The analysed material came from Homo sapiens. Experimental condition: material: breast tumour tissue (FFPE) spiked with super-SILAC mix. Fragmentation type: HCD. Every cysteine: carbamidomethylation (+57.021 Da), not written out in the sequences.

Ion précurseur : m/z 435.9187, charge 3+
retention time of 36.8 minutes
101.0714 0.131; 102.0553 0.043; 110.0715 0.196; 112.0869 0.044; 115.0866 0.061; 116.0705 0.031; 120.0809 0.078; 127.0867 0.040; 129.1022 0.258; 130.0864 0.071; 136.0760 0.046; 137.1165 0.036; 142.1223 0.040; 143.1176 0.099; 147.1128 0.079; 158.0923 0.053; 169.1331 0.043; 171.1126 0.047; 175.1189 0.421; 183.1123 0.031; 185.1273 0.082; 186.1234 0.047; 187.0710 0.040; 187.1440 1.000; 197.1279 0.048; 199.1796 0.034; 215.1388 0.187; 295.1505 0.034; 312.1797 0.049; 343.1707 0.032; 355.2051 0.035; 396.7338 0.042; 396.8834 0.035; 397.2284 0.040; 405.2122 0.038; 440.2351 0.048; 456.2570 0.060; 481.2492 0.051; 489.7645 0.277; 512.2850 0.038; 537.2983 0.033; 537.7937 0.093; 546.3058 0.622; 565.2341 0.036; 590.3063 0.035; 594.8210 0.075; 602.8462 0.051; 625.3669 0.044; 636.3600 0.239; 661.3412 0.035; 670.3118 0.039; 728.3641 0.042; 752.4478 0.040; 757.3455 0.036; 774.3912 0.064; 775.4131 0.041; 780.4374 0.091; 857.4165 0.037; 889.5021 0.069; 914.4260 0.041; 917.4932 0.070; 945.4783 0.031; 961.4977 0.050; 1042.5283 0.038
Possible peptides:
1. TLLGERPVQHR | confident, 99%
Modifications: none; Intensity explained: 66%; Cleavages seen: 8 of 10; Protein's organism: Homo sapiens; Neutral mass: 1304.734 Da
Annotated peaks:
101.0714 0.131 (Q immonium); 102.0553 0.043 (E immonium); 110.0715 0.196 (H immonium); 112.0869 0.044 (R-NH3 immonium); 115.0866 0.061 (n/a); 116.0705 0.031 (n/a); 120.0809 0.078 (n/a); 127.0867 0.040 (n/a); 129.1022 0.258 (n/a); 130.0864 0.071 (n/a); 136.0760 0.046 (n/a); 137.1165 0.036 (n/a); 142.1223 0.040 (n/a); 143.1176 0.099 (internal LG-CO); 147.1128 0.079 (n/a); 158.0923 0.053 (y1-NH3); 169.1331 0.043 (n/a); 171.1126 0.047 (internal LG); 175.1189 0.421 (y1); 183.1123 0.031 (n/a); 185.1273 0.082 (n/a); 186.1234 0.047 (n/a); 187.0710 0.040 (internal GE); 187.1440 1.000 (a2); 197.1279 0.048 (b2-H2O); 199.1796 0.034 (n/a); 215.1388 0.187 (b2); 295.1505 0.034 (y2-NH3); 312.1797 0.049 (y2); 343.1707 0.032 (internal GER); 355.2051 0.035 (n/a); 396.7338 0.042 (y6(2+)); 396.8834 0.035 (n/a); 397.2284 0.040 (n/a); 405.2122 0.038 (n/a); 440.2351 0.048 (y3); 456.2570 0.060 (internal LGER); 481.2492 0.051 (y8-NH3(2+)); 489.7645 0.277 (y8(2+)); 512.2850 0.038 (n/a); 537.2983 0.033 (y9-H2O(2+)); 537.7937 0.093 (y9-NH3(2+)); 546.3058 0.622 (y9(2+)); 565.2341 0.036 (n/a); 590.3063 0.035 (n/a); 594.8210 0.075 (n/a); 602.8462 0.051 (y10(2+)); 625.3669 0.044 (n/a); 636.3600 0.239 (y5); 661.3412 0.035 (n/a); 670.3118 0.039 (n/a); 728.3641 0.042 (n/a); 752.4478 0.040 (n/a); 757.3455 0.036 (n/a); 774.3912 0.064 (n/a); 775.4131 0.041 (n/a); 780.4374 0.091 (n/a); 857.4165 0.037 (n/a); 889.5021 0.069 (n/a); 914.4260 0.041 (n/a); 917.4932 0.070 (n/a); 945.4783 0.031 (n/a); 961.4977 0.050 (y8-NH3); 1042.5283 0.038 (n/a)